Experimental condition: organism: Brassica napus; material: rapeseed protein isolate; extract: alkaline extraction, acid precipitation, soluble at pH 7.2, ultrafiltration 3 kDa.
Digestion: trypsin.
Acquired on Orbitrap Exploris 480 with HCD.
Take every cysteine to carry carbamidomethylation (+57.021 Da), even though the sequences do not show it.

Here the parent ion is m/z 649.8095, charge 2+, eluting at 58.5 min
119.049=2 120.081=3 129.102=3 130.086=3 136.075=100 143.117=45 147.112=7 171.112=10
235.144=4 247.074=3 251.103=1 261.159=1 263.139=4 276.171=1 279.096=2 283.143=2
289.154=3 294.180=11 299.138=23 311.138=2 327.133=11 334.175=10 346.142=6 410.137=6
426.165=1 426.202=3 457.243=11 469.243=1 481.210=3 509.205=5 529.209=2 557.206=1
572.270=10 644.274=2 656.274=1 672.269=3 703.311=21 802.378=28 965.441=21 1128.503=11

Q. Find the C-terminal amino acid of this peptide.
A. K, that is, lysine.

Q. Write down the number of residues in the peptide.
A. Length: 10 residues.

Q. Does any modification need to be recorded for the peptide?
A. Nope.

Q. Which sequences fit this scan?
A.
* GIYYVMDYFK: 99%

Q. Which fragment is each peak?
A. 136.075 = imm Y; 143.117 = a2+; 802.378 = y6+; 299.138 = internal YY-CO; 965.441 = y7+; 703.311 = y5+; 294.180 = y2+; 327.133 = internal YY; 1128.503 = y8+; 457.243 = y3+; 171.112 = b2+; 334.175 = b3+; 572.270 = y4+; 147.112 = y1+; 346.142 = internal VMD; 410.137 = internal MDY; 509.205 = internal YVMD; 263.139 = internal YV; 235.144 = internal YV-CO; 120.081 = imm F; 426.202 = internal YYV; 129.102 = y1-H2O+; 130.086 = y1-NH3+; 247.074 = internal MD; 283.143 = internal YF-CO; 279.096 = internal DY; 311.138 = internal YF; 251.103 = internal DY-CO; 557.206 = internal MDYF; 276.171 = y2-H2O+; 426.165 = internal DYF

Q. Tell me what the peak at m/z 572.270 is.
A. At m/z 572.270: y4+, corresponding to the last 4 residues (DYFK), charge 1+.